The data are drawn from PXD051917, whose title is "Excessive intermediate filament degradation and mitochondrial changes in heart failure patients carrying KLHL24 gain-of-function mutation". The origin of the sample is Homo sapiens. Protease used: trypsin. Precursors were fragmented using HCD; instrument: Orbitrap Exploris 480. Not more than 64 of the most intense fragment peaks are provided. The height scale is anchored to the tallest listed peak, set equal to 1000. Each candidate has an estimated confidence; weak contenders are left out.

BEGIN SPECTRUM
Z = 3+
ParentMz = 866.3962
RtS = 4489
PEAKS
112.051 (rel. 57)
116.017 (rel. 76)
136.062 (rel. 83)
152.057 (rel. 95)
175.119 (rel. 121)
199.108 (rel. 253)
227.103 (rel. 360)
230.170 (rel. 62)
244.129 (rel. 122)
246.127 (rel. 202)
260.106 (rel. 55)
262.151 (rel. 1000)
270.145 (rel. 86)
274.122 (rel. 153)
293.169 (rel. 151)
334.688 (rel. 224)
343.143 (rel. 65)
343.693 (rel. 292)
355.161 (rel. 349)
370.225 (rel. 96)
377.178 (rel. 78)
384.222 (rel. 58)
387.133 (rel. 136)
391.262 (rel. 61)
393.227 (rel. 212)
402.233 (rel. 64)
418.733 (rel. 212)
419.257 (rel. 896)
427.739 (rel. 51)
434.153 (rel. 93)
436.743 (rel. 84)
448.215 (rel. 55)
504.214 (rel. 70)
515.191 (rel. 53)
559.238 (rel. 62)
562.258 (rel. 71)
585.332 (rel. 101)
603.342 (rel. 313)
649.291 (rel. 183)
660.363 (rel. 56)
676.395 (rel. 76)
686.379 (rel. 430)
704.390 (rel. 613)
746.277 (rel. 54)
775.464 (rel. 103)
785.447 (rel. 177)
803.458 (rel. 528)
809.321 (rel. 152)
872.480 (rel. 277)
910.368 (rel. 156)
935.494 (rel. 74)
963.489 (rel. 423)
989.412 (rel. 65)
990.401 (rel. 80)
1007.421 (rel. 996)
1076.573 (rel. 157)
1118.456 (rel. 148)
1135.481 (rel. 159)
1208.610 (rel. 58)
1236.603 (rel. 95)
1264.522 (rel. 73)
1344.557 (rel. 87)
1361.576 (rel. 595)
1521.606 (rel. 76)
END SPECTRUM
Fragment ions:
  175.119 y1
  262.151 y2
  377.178 y3
  448.215 y4
  562.258 y5
  649.291 y6
  809.321 y7
  910.368 y8
  1007.421 y9
  504.214 y9++
  1135.481 y10
  1264.522 y11
  1361.576 y12
  1521.606 y13
  419.257 b1
  603.342 b3
  704.390 b4
  803.458 b5
  963.489 b6
  1076.573 b7
  1236.603 b8
  989.412 y9-H2O
  990.401 y9-NH3
  1118.456 y10-NH3
  559.238 y10-H2O++
  1344.557 y12-NH3
  585.332 b3-H2O
  686.379 b4-H2O
  785.447 b5-H2O
  391.262 a1
  676.395 a4
  775.464 a5
  935.494 a6
  1208.610 a8
  199.108 int PT
  227.103 int PE
  246.127 int C[Carbamidomethyl]L-CO
  260.106 int VC[Carbamidomethyl]
  274.122 int C[Carbamidomethyl]L
  355.161 int PEQ
  387.133 int C[Carbamidomethyl]PE
  434.153 int C[Carbamidomethyl]LC[Carbamidomethyl]
  515.191 int C[Carbamidomethyl]PEQ
Shortlist: {"[TMTpro]-NPSTVC[Carbamidomethyl]LC[Carbamidomethyl]PEQPTC[Carbamidomethyl]SNADSR": "99%"}
Modified residues: a TMTpro tag on the N-terminus, carbamidomethylation on C6, carbamidomethylation on C8 and carbamidomethylation on C14
Calculated mass: 2596.1641 Da
Error: +1.0 ppm
Cleavages seen: 18 of 19
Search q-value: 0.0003
Protein: UPF0488 protein C8orf33 (C8orf33, Q9H7E9)
Organism: Homo sapiens
Order not shown by the fragments: P2-S3